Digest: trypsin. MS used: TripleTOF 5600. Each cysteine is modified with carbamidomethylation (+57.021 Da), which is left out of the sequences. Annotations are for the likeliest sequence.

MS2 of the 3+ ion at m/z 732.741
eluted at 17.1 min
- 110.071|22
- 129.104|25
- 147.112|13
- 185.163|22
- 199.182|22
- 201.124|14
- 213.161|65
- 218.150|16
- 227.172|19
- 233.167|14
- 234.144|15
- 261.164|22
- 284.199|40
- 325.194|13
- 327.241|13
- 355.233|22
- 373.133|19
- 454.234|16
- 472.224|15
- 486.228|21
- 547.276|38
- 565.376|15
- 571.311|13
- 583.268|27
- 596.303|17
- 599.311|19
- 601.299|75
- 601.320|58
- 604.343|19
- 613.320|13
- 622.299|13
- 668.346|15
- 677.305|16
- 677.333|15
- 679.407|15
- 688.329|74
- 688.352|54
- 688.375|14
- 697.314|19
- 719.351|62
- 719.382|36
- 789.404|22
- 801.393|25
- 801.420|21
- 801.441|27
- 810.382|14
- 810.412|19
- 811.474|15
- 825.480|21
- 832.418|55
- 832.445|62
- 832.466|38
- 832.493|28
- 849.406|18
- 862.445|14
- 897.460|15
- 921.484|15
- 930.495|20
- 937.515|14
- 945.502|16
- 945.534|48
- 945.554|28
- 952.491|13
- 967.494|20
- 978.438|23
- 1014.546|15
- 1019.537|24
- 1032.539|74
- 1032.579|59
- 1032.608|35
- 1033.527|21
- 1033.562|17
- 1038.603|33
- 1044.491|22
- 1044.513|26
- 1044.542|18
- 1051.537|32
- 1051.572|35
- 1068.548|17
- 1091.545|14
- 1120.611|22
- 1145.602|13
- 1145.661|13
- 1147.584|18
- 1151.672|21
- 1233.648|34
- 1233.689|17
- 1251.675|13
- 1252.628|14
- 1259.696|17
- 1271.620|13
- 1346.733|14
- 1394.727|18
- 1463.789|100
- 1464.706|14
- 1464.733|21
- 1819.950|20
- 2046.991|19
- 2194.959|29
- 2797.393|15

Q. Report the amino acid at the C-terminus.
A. Residue: lysine (K).

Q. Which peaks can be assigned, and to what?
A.
147.11,y1 +K
234.14,y2 +S
604.34,y5 +EQL
719.35,y6 +D
832.45,y7 +I
945.53,y8 +L
1032.54,y9 +S
1145.66,y10 +I
1259.70,y11 +N
921.48,y16(2+)
213.16,b2 +LV
284.20,b3 +A
355.23,b4 +A
565.38,b6 +PI
679.41,b7 +N
937.52,b9 +EE
1051.54,b10 +N
1251.68,b12 +IS
129.10,y1-H2O
1014.55,y9-H2O
1033.53,b10-H2O
1147.58,b11-NH3
1233.65,b12-H2O
1346.73,b13-H2O
185.16,a2
327.24,a4
454.23,int PINE
697.31,int PINEEN

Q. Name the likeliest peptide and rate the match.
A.
1) LVAAPINEENISLIDEQLSK | high

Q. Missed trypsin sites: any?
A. The peptide contains none.

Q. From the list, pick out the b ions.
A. b2, b3, b4, b6, b7, b9, b10 and b12.

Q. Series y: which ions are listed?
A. y1, y2, y5, y6, y7, y8, y9, y10, y11 and y16.